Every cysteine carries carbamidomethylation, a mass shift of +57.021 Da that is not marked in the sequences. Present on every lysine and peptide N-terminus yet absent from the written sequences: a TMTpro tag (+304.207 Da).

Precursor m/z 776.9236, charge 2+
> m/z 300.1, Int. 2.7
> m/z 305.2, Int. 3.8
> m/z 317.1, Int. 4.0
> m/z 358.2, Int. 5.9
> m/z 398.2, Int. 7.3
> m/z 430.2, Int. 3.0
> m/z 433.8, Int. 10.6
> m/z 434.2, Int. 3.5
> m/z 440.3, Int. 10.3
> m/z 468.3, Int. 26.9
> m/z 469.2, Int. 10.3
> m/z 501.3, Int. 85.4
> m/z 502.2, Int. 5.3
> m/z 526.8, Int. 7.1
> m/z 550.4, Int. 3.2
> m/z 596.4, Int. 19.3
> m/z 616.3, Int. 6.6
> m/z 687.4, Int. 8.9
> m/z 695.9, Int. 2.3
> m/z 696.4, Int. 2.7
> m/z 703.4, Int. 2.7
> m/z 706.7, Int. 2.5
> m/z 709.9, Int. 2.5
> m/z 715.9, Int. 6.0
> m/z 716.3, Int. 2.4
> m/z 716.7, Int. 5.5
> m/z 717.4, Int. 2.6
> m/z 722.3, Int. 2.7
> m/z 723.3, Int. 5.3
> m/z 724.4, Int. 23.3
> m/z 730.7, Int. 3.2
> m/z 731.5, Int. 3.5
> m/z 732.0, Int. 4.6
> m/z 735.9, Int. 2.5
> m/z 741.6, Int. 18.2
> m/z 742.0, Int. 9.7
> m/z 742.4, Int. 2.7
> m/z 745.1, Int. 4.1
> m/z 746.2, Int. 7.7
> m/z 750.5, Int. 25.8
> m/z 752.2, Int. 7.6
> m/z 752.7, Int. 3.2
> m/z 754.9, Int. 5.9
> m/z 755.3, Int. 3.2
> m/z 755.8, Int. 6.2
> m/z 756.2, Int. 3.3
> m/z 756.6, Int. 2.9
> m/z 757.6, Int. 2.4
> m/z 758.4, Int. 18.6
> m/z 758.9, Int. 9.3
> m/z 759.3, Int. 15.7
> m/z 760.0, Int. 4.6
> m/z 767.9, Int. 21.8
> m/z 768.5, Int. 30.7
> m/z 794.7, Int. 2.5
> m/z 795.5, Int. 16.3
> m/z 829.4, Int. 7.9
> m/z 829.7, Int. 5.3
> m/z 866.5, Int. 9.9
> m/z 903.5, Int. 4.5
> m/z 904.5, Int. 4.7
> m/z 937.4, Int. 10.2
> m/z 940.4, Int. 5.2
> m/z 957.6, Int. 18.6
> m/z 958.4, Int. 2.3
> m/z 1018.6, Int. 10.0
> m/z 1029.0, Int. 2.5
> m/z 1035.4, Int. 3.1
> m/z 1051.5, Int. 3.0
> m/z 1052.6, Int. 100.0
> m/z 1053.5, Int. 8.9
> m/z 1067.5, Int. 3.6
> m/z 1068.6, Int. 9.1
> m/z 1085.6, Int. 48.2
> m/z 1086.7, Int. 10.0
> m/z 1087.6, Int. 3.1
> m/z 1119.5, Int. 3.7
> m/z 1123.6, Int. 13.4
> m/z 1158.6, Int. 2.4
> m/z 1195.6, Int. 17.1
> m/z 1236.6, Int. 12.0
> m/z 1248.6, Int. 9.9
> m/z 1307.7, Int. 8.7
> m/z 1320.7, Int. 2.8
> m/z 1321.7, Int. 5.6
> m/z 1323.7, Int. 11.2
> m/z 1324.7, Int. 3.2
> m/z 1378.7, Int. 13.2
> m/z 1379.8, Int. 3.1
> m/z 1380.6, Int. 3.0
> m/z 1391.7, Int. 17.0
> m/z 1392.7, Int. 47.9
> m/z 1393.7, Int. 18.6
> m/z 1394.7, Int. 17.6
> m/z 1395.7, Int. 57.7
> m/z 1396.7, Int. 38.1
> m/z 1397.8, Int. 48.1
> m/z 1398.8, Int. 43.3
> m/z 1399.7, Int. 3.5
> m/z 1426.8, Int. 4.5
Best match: YQQAAADAIAAR
Probability: 99%
Other candidates: -
Modifications: only the fixed ones; Formula: C61[13C]7H110N18[15N]2O21; Calculated monoisotopic mass: 1551.8330 Da; Mass error: -0.2 ppm; Share of listed intensity explained: 46%; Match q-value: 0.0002; Protein match: Uncharacterized protein (KY5_2807, A0A291Q8L1); Protein positions: 414-425; Protein's organism: Streptomyces formicae; Residues whose order the peaks leave open: none
Explained peaks:
y3	317.1
y4	430.2
a1	440.3
b1	468.3
b1 13C	469.2
y5	501.3
y5 13C	502.2
b2	596.4
y6	616.3
y7	687.4
a3	696.4
b3	724.4
y8	758.4
precursor-H2O²⁺	767.9
b4	795.5
y9	829.4
b5	866.5
b6	937.4
y10-NH3	940.4
y10	957.6
y10 13C	958.4
b7-NH3	1035.4
b7	1052.6
b7 13C	1053.5
y11-H2O	1067.5
y11-NH3	1068.6
y11	1085.6
y11 13C	1086.7
b8	1123.6
b9	1236.6
b10	1307.7
b11	1378.7
b11 13C	1379.8

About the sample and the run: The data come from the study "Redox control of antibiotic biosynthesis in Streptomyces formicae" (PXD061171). Derived from Streptomyces formicae. Sample details: material: whole-cell biomass; medium: SFM agar; time: 5 days growth. Cleaved with trypsin. MS2 spectra: CID, acquired on Orbitrap Eclipse. Expect fragment mass errors of up to 0.5 m/z.